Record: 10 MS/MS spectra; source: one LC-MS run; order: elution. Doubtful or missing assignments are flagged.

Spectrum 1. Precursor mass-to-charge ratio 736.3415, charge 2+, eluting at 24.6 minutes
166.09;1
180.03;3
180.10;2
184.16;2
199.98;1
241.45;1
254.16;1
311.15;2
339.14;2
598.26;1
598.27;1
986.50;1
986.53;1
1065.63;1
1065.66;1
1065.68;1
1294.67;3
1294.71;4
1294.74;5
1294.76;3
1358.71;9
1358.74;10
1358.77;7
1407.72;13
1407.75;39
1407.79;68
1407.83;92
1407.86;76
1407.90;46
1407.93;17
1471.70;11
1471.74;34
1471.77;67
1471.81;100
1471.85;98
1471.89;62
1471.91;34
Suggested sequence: GSGHM(ox)EVLRGHEF [90%]
Annotated peaks: 166.09 [y1], 311.15 [a4], 339.14 [b4], 986.50 [y8]

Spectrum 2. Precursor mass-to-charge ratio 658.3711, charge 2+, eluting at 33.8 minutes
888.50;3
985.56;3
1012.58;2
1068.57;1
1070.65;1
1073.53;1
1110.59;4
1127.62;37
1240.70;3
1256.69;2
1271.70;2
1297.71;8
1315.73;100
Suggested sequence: RPRISTSTLDLG [85%]
Annotated peaks: 1012.58 [b9], 1110.59 [b10-17], 1127.62 [b10], 1240.70 [b11], 1315.73 [parent]

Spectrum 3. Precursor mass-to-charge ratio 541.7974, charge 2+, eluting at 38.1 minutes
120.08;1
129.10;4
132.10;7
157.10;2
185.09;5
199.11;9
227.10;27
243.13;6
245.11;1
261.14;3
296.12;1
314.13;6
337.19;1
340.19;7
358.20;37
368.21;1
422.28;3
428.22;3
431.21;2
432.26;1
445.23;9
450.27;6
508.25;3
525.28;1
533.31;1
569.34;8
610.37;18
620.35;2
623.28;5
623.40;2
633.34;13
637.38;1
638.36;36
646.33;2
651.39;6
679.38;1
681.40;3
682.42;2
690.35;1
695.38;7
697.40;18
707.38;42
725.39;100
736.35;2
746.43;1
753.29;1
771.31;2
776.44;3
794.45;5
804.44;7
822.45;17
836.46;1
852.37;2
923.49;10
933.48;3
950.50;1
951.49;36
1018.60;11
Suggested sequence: SPRSPISPEL [98%]
Annotated peaks: 132.10 [y1], 157.10 [a2], 185.09 [b2], 199.11 [internal PE-28], 227.10 [internal PE], 243.13 [y2-18], 261.14 [y2], 296.12 [internal SPE-18], 314.13 [internal SPE], 340.19 [y3-18], 358.20 [y3], 428.22 [b4], 445.23 [y4], 508.25 [b5-17], 525.28 [b5], 610.37 [a6], 620.35 [b6-18], 638.36 [b6], 697.40 [a7], 707.38 [b7-18], 725.39 [b7], 794.45 [a8], 804.44 [b8-18], 822.45 [b8], 923.49 [a9], 933.48 [b9-18], 951.49 [b9]

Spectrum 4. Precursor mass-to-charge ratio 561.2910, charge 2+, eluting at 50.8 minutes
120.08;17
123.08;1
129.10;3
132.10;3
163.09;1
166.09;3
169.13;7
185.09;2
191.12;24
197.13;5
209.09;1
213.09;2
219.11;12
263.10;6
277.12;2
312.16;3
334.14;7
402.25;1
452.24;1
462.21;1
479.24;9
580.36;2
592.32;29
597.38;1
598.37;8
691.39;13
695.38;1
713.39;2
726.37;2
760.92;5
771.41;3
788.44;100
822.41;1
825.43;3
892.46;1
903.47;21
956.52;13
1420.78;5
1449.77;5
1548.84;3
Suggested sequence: none found

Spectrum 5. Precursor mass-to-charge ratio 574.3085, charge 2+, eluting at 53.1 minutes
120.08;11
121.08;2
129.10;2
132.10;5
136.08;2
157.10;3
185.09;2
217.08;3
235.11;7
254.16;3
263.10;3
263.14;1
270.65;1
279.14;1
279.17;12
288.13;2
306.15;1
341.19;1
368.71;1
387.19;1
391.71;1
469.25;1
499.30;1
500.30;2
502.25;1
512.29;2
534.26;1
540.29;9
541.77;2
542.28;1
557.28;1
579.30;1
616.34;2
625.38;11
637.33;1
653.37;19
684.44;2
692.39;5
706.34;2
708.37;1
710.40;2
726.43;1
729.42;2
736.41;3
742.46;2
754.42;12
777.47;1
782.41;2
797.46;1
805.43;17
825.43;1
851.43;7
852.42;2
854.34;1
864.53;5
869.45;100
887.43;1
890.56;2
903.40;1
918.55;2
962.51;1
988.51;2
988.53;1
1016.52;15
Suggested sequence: SPRQALTDFL [99%]
Annotated peaks: 132.10 [y1], 157.10 [a2], 185.09 [b2], 217.08 [internal TD], 235.11 [internal DF-28], 254.16 [internal PR], 263.10 [internal DF], 270.65 [b5(2+)], 279.17 [y2], 341.19 [b3], 368.71 [b7-18(2+)], 469.25 [b4], 540.29 [b5], 625.38 [a6], 653.37 [b6], 726.43 [a7], 736.41 [b7-18], 754.42 [b7], 851.43 [b8-18], 852.42 [b8-17], 869.45 [b8], 988.53 [a9], 1016.52 [b9]

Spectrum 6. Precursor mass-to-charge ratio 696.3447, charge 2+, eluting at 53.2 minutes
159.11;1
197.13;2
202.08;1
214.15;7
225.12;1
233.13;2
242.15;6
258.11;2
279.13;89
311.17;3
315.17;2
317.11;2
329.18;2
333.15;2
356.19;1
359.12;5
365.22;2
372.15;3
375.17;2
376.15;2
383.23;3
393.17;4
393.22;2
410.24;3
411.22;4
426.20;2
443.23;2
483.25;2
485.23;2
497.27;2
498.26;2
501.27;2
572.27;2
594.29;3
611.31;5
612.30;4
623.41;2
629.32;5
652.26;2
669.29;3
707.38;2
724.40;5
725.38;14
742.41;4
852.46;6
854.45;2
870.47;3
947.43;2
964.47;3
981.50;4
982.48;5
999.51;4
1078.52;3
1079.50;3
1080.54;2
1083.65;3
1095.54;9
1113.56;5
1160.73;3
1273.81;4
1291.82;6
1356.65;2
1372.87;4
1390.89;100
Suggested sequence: QLSVSNLQENPY [99%]
Annotated peaks: 202.08 [internal SN], 214.15 [a2], 225.12 [b2-17], 242.15 [b2], 258.11 [internal QE], 279.13 [y2], 311.17 [b3-18], 315.17 [internal SNL], 329.18 [b3], 356.19 [internal NLQ], 372.15 [internal QEN], 375.17 [y3-18], 376.15 [y3-17], 410.24 [b4-18], 411.22 [b4-17], 443.23 [internal SNLQ], 485.23 [internal NLQE], 497.27 [b5-18], 498.26 [b5-17], 611.31 [b6-18], 612.30 [b6-17], 629.32 [b6], 724.40 [b7-18], 725.38 [b7-17], 742.41 [b7], 852.46 [b8-18], 870.47 [b8], 981.50 [b9-18], 982.48 [b9-17], 999.51 [b9], 1095.54 [b10-18], 1113.56 [b10]

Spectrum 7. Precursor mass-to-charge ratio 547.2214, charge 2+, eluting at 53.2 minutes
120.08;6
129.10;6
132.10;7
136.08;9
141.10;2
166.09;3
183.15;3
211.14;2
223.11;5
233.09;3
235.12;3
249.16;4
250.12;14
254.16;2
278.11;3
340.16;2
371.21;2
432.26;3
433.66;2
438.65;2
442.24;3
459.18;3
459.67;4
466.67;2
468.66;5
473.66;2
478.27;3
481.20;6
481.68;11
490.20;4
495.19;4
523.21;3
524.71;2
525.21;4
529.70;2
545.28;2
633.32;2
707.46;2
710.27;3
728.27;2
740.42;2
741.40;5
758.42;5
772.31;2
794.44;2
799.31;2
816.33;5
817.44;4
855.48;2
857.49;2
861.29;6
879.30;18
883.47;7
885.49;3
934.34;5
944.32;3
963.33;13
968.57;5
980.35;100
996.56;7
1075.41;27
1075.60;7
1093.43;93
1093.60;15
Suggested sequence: unknown

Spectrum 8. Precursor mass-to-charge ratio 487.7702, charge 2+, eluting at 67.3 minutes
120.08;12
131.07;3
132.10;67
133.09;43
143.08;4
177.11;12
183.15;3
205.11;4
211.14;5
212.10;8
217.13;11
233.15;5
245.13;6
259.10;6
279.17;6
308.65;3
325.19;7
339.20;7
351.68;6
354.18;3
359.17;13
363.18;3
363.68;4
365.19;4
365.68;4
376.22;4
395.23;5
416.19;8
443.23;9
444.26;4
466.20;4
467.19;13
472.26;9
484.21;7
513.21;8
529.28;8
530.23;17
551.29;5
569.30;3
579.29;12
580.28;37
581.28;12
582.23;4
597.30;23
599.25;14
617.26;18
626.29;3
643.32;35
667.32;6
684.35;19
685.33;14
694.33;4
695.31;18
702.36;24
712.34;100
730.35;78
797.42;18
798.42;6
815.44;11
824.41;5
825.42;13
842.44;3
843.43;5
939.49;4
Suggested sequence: IPNFGNSIL [98%]
Annotated peaks: 120.08 [F immonium], 132.10 [y1], 183.15 [a2], 211.14 [b2], 212.10 [internal PN], 259.10 [internal GNS], 325.19 [b3], 359.17 [internal PNF], 416.19 [internal PNFG], 444.26 [a4], 472.26 [b4], 529.28 [b5], 530.23 [internal PNFGN], 617.26 [internal PNFGNS], 626.29 [b6-17], 643.32 [b6], 702.36 [a7], 712.34 [b7-18], 730.35 [b7]

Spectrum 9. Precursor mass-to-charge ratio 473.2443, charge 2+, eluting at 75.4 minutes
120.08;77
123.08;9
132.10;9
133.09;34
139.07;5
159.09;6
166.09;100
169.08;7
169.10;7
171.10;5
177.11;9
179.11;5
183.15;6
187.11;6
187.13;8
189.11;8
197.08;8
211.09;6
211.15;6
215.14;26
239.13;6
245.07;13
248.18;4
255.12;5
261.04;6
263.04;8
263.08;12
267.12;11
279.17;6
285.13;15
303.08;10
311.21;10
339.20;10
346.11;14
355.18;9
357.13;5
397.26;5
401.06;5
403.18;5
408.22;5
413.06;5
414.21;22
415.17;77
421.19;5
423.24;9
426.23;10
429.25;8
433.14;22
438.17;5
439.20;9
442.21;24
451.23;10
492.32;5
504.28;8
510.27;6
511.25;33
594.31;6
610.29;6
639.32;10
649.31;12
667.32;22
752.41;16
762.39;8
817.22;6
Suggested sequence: SPAWPAGLF [80%]
Annotated peaks: 159.09 [W immonium], 166.09 [y1], 279.17 [y2], 339.20 [internal PAGL], 355.18 [internal PAW], 414.21 [a4], 442.21 [b4], 504.28 [y5], 610.29 [b6], 639.32 [a7], 649.31 [b7-18], 667.32 [b7], 762.39 [b8-18]

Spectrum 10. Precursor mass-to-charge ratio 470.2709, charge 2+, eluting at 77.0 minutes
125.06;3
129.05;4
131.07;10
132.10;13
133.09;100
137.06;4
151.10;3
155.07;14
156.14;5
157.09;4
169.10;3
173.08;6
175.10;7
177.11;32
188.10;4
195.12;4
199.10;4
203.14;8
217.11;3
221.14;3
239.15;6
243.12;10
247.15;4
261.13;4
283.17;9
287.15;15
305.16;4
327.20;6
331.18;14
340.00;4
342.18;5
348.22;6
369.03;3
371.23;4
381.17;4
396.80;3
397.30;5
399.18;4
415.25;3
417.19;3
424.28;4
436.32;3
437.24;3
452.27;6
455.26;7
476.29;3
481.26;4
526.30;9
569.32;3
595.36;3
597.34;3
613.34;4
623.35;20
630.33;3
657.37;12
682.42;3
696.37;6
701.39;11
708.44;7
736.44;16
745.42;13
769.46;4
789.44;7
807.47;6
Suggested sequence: unknown

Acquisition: The analysed material came from Homo sapiens. Experimental condition: strain: C1R.B*07:02; material: B-lymphoblastoid cells; genotype: transfected with HLA-B*07:02; treatment: uninfected; extract: HLA class I peptides immunopurified with W6/32 antibody; fraction: pool 6. The peptides went into the measurement without being digested by a protease. For these measurements the instrument was Q Exactive.